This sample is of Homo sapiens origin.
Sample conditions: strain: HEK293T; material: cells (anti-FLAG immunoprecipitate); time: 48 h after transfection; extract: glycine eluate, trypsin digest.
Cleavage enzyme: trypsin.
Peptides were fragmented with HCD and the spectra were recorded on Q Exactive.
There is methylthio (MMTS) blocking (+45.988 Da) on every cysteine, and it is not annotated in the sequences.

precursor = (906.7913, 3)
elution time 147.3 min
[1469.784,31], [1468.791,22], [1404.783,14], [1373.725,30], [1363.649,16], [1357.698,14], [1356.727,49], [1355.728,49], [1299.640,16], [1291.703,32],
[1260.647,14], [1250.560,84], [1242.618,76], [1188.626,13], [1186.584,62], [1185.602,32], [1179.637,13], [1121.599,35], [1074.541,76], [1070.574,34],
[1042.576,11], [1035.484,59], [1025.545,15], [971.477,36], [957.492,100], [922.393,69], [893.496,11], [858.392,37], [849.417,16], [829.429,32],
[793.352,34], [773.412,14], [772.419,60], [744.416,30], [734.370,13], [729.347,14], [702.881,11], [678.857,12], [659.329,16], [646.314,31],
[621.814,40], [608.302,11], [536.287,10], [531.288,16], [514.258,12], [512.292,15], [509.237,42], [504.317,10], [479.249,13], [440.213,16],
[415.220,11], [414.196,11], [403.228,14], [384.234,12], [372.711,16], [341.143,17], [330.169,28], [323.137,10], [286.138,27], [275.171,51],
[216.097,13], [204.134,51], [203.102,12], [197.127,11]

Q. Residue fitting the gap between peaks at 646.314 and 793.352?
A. Gap 147.038: methionine (M) with oxidation, residue mass 147.035.

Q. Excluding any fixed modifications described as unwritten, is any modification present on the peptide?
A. Yes, the peptide is modified: oxidation on M5 and oxidation on M18.

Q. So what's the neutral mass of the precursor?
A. By the relation M = (m/z − 1.00728) × 3, M is 2717.352 Da.

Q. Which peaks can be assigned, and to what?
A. 204.134 y2+ | 216.097 internal-SQ | 275.171 y3+ | 286.138 internal-IDG | 330.169 b5++ | 384.234 b3+ | 403.228 y4+ | 414.196 internal-GQID | 415.220 b7++ | 479.249 b8++ | 509.237 y9-H2O++ | 512.292 b4+ | 514.258 y5-NH3+ | 531.288 y5+ | 621.814 b11++ | 646.314 y6+ | 659.329 b5+ | 729.347 y7-CH4SO+ | 744.416 a6+ | 772.419 b6+ | 793.352 y7+ | 829.429 b7+ | 858.392 y8-CH4SO+ | 893.496 b8-CH4SO+ | 922.393 y8+ | 957.492 b8+ | 971.477 y9-CH4SO+ | 1035.484 y9+ | 1042.576 a9+ | 1070.574 b9+ | 1121.599 b10-CH4SO+ | 1185.602 b10+ | 1242.618 b11+ | 1250.560 y11+ | 1291.703 b12-CH4SO+ | 1363.649 y12+ | 1468.791 b13+ | 1469.784 b13+ isotope

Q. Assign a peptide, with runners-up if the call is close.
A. RVQQM[Oxidation]IGQIDGLISQLEM[Oxidation]DQQAGK
Chance of being right: 0.99

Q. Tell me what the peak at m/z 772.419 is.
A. That peak, m/z 772.419, is b6+: the first 6 residues (RVQQMI), charge 1+.

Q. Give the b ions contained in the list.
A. b3, b4, b5, b6, b7, b8, b9, b10, b11 and b13.

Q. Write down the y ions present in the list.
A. y2, y3, y4, y5, y6, y7, y8, y9, y11 and y12.

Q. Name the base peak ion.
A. m/z 957.492 is due to b8+, that is, the first 8 residues (RVQQMIGQ), charge 1+.